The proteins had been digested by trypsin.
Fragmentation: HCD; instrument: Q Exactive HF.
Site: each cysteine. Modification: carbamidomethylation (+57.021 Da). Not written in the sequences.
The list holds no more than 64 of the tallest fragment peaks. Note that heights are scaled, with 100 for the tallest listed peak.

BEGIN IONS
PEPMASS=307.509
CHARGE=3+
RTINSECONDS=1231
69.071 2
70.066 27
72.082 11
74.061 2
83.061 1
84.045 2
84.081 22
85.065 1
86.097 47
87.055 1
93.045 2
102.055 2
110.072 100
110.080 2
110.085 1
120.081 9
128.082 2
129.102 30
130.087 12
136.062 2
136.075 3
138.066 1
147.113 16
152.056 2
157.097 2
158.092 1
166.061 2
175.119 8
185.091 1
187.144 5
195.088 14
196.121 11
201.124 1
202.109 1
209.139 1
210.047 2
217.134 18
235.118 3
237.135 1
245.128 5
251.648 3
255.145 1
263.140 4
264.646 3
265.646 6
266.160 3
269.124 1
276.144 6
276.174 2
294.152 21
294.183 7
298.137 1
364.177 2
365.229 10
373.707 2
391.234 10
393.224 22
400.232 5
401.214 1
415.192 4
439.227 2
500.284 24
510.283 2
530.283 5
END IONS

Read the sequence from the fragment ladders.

In neutral form, the 3+ precursor at m/z 307.509 has a mass of 919.505 Da.

y-ion ladder, read starting at the C-terminus, from H2O plus a proton (19.018):
y1 147.113: +128.095 = K
y2 294.183: +147.070 = F
y3 391.234: +97.051 = P
Delta mass, final y ion to intact peptide (MH+): 529.28 = an unread stretch

b series, N-terminal residue first, counted from a proton (1.007):
b2 195.088: +194.081 = a gap that may be G + H (this step gives no order)
b4 393.224: +198.136 = maybe V + V
b5 530.283: +137.059 = H
MH+ - H2O - last b ion: 372.22 = an unread stretch

That gives (194.081 Da)(198.136 Da)HPFK; these steps do not settle the rest.

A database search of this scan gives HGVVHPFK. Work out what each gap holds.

194.081 Da is HG, whose residues add up to 194.080.
198.136 Da is VV, whose residues add up to 198.137.
Whole peptide: calculated 919.503 Da, measured 919.505.

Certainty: 0.99
Ion assignments: 147.113 = y1, 74.061 = y1^2, 294.183 = y2, 391.234 = y3, 196.121 = y3^2, 195.088 = b2, 393.224 = b4, 530.283 = b5, 265.646 = b5^2, 129.102 = y1-H2O, 130.087 = y1-NH3, 510.283 = y4-H2O, 276.144 = b3-H2O, 266.160 = a3, 365.229 = a4, 157.097 = int GV, 209.139 = int VH-CO, 217.134 = int PF-CO, 235.118 = int HP, 237.135 = int VH, 245.128 = int PF, 70.066 = immonium P, 72.082 = immonium V, 84.081 = immonium K-NH3, 110.072 = immonium H, 120.081 = immonium F